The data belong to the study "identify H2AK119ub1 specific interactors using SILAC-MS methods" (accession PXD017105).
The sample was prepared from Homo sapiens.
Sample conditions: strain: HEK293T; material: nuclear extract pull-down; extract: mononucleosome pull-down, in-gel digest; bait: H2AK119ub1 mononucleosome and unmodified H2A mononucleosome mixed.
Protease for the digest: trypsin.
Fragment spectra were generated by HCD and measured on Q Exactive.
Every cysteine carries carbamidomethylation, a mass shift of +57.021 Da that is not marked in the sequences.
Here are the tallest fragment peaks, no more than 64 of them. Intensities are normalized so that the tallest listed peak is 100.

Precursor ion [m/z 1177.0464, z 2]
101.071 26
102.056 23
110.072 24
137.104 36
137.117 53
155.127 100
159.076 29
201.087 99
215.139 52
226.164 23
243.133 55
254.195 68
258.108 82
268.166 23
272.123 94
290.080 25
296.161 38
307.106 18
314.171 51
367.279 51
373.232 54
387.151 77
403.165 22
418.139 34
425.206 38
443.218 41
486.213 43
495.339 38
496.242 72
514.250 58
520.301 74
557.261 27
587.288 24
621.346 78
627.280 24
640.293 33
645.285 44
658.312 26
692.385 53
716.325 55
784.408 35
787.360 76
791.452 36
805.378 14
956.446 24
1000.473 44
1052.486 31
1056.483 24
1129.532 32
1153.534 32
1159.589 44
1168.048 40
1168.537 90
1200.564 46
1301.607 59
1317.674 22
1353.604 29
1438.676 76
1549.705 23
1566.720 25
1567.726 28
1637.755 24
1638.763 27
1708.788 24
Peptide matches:
1) ELAEAMAAQHTAESECEQLVK(+8) (confident, 99%)
Elemental formula: C90[13C]6H157N25[15N]2O37S2
Monoisotopic mass: 2352.0817 Da
Error: -1.5 ppm
Matched intensity: 72%
Backbone bonds with an ion: 17 of 20
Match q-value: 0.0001
Precursor neutral mass: 2352.078 Da
Stretches of unproven order: E1-L2, S14-E15, C16-E17
Fragment assignments:
ion	m/z
immonium Q	101.071
a1	102.056
immonium H	110.072
y1-H2O	137.117
y1	155.127
int(AE)	201.087
a2	215.139
b2	243.133
y2	254.195
int(EQ)	258.108
int(AEA)	272.123
int(EC)	290.080
b3-H2O	296.161
b3	314.171
y3	367.279
int(AEAM)	403.165
int(CEQ)	418.139
b4-H2O	425.206
b4	443.218
y4	495.339
b5-H2O	496.242
b5	514.250
b6-H2O	627.280
b6	645.285
b7	716.325
y6	784.408
b8	787.360
y8	1000.473
b10	1052.486
y9	1129.532
b11	1153.534
p-H2O++	1168.048
p-NH3++	1168.537
y10	1200.564
y11	1301.607
b13	1353.604
y12	1438.676
y13-NH3	1549.705
y13	1566.720
y13 isotope	1567.726
y14	1637.755
y14 isotope	1638.763
y15	1708.788